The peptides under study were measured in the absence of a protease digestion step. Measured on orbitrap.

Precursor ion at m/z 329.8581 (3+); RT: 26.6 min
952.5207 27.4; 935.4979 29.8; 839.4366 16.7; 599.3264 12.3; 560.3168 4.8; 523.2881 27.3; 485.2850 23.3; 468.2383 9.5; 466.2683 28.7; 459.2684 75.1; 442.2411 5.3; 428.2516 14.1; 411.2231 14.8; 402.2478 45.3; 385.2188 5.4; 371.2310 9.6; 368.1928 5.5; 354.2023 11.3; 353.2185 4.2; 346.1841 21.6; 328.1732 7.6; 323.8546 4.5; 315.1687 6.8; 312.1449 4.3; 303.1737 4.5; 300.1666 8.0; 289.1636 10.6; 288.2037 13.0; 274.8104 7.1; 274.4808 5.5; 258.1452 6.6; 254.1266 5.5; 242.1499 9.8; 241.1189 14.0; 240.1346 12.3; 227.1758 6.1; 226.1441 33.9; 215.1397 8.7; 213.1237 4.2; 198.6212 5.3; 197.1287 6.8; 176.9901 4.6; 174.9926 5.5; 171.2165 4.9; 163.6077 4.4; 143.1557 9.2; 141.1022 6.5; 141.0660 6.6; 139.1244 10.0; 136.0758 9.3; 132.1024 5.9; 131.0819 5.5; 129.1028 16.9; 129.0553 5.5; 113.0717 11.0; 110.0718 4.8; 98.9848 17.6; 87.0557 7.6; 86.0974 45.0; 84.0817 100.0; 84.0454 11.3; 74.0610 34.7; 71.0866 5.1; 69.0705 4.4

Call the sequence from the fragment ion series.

The neutral mass calculated from the precursor m/z 329.8581 and charge 3+ is 986.552 Da.

The y ions, taken from the C-terminus, build up from water plus a proton (19.018):
y1 132.1024: +113.0846 = L/I
y2 288.2037: +156.1013 = R
y3 402.2478: +114.0441 = N
y4 459.2684: +57.0206 = G
y5 560.3168: +101.0484 = T
Gap between the last y ion and the whole peptide (MH+): 427.24 = a stretch of undetermined residues

The b series is read from the N-terminus and starts from a proton (1.007):
b2 258.1452: +257.1379 = possibly E + K, or R + T (order not shown)
b3 371.2310: +113.0858 = L/I
b4 428.2516: +57.0206 = G

Sequence with mass gaps: <gap 257.1379>LGTGNRL. Read L as L or I.

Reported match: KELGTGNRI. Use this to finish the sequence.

The gap of 257.1379 is KE, calculated 257.138.
Its calculated mass is 986.551 Da, and the precursor gives 986.552.

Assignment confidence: confident, 99%
Annotation: 74.0610 -> imm(T); 84.0454 -> imm(E-H2O); 84.0817 -> imm(K-NH3); 86.0974 -> imm(L/I); 87.0557 -> imm(N); 132.1024 -> y1; 240.1346 -> b2-H2O; 241.1189 -> b2-NH3; 258.1452 -> b2; 288.2037 -> y2; 300.1666 -> y6-H2O 2+; 323.8546 -> prec-H2O 3+; 328.1732 -> internal GNR; 353.2185 -> b3-H2O; 354.2023 -> b3-NH3; 371.2310 -> b3; 385.2188 -> y3-NH3; 402.2478 -> y3; 411.2231 -> b4-NH3; 428.2516 -> b4; 442.2411 -> y4-NH3; 459.2684 -> y4; 560.3168 -> y5; 599.3264 -> y6-H2O; 839.4366 -> b8-NH3